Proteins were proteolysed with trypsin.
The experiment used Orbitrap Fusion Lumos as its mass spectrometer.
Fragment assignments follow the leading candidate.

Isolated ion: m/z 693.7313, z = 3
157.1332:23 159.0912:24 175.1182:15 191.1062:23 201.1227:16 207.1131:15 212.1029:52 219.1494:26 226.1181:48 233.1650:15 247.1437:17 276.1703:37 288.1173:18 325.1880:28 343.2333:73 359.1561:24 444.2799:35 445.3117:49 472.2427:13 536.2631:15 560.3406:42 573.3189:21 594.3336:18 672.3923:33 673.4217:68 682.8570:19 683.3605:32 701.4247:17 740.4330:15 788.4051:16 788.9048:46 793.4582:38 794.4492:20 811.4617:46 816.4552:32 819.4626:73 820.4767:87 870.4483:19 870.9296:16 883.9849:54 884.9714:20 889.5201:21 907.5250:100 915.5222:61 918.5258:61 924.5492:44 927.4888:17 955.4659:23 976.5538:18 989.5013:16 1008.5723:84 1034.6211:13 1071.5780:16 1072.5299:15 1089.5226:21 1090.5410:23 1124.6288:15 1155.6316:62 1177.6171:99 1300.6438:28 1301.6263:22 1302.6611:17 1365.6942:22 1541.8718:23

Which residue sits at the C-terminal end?
The residue is lysine (K).

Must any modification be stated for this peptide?
No modification to report.

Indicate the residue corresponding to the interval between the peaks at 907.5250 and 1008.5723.
It works out to 101.0473, which fits threonine (T) (residue mass 101.0477).

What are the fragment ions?
y4 at 445.3117, y5 +D at 560.3406, y6 +L at 673.4217, y7 +F at 820.4767, y8 +S at 907.5250, y9 +T at 1008.5723, y10 +F at 1155.6316, y14 at 1541.8718, y16²⁺ +PQ at 883.9849, b8 at 811.4617, b9 +I at 924.5492, y8-H2O at 889.5201, b8-H2O at 793.4582, b8-NH3 at 794.4492, a2 at 157.1332, internal PQV at 325.1880

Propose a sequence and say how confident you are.
ALKPQVSSIFTSFLDGLKK (prob. 0.99)

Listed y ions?
y4, y5, y6, y7, y8, y9, y10, y14 and y16.

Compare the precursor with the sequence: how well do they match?
The calculated m/z is 693.7331, so the error is -2.6 ppm.

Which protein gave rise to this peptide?
Alkyldihydroxyacetonephosphate synthase, peroxisomal (AGPS, O00116), residues 431 to 449.

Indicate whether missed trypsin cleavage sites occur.
The chain stayed uncut after K18, which makes 1.